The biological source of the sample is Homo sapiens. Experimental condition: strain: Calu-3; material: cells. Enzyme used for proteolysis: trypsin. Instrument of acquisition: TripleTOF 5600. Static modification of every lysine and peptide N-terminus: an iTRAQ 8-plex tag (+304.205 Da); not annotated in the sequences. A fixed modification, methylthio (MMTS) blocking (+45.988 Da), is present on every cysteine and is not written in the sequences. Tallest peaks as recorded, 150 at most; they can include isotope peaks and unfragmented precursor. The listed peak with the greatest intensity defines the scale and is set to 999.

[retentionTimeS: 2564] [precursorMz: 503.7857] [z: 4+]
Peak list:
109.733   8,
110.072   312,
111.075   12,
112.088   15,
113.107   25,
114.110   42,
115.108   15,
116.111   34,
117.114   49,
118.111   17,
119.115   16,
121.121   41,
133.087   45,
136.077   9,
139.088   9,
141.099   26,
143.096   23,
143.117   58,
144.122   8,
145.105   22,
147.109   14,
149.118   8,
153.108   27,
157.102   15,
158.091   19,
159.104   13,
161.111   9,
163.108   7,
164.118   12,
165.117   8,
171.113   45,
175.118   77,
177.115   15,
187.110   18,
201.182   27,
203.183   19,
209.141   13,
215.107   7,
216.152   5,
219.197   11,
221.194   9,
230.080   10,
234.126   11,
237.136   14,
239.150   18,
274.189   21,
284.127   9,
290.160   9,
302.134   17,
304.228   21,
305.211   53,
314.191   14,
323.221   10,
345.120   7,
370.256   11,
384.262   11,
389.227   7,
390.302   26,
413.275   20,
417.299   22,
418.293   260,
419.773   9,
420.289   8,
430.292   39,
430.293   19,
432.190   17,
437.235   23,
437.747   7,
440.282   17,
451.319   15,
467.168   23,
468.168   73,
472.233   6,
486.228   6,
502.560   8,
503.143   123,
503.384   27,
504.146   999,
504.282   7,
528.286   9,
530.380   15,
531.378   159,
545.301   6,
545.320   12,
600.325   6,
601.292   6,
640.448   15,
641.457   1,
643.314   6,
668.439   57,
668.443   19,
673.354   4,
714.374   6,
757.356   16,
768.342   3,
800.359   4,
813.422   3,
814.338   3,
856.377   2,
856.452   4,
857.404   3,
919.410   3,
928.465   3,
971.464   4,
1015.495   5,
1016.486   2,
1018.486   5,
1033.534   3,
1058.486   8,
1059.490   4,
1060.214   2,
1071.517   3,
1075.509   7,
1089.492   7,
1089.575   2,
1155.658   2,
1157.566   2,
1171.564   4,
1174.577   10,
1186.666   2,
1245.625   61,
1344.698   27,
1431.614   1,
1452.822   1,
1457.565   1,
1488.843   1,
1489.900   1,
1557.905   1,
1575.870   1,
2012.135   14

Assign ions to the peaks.
175.118 → y1
430.292 → y3
545.320 → y4
437.235 → y7^2+
1075.509 → y9
1174.577 → y10
1245.625 → y11
1344.698 → y12
418.293 → b1
531.378 → b2
668.439 → b3
384.262 → b4^2+
419.773 → b5^2+
158.091 → y1-17
314.191 → y2-17
528.286 → y4-17
643.314 → y5-17
757.356 → y6-17
971.464 → y8-17
486.228 → y8-17^2+
1058.486 → y9-17
1157.566 → y10-17
390.302 → a1
640.448 → a3
143.117 → int(VA-28)
171.113 → int(VA)
187.110 → int(VS)
209.141 → int(HV-28)
237.136 → int(HV)
302.134 → int(VSD)
110.072 → H immonium
112.088 → R-17 immonium
305.211 → tag ion
113.107 → reporter
114.110 → reporter
115.108 → reporter
116.111 → reporter
117.114 → reporter
118.111 → reporter
119.115 → reporter
121.121 → reporter
111.075 → H immonium M+1
144.122 → int(VA-28) M+1
641.457 → a3 M+1
1059.490 → y9-17 M+1

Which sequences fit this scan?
{"LLHVAVSDVNDDVRR": "secure"}